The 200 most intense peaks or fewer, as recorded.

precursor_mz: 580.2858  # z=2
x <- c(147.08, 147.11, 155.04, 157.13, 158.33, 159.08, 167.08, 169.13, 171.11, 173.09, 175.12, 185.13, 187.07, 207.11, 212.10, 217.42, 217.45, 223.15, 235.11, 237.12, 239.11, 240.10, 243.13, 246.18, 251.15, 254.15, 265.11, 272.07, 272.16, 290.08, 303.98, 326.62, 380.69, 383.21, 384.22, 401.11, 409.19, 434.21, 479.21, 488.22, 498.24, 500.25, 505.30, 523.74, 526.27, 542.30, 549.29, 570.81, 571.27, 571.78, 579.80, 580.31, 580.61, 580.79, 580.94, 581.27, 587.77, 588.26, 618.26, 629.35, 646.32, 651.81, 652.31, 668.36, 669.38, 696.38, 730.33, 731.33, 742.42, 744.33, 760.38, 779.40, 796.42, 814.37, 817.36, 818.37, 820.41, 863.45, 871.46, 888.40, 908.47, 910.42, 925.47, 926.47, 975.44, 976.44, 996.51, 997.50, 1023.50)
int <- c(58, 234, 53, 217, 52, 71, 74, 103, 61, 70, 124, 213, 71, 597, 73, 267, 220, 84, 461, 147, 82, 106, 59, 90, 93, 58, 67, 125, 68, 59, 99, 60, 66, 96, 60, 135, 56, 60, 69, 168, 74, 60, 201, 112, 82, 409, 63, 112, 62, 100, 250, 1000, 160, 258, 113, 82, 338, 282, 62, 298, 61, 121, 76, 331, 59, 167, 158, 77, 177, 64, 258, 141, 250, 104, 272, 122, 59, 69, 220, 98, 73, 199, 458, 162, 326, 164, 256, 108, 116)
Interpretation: YAEQYSTAVK, 99%
Modified residues: none
Formula: C52H78N12O18
Calculated mass: 1158.5557 Da
Precursor mass error: +1.2 ppm
Matched intensity: 24%
Cleavages seen: 7 of 9
Protein's organism: Bos taurus
Identified fragments: 147.11 y1, 246.18 y2, 505.30 y5, 668.36 y6, 796.42 y7, 925.47 y8, 996.51 y9, 235.11 b2, 779.40 y7-NH3, 207.11 a2, 571.78 p-NH3++, 272.16 int TAV, 926.47 y8 isotope

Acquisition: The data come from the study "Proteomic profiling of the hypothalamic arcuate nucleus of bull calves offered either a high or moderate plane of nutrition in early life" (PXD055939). Sampled organism(s): Bos taurus. Sample conditions: material: hypothalamic arcuate nucleus. The proteins had been digested by trypsin. For these measurements the instrument was Q Exactive HF and fragmentation was done by HCD.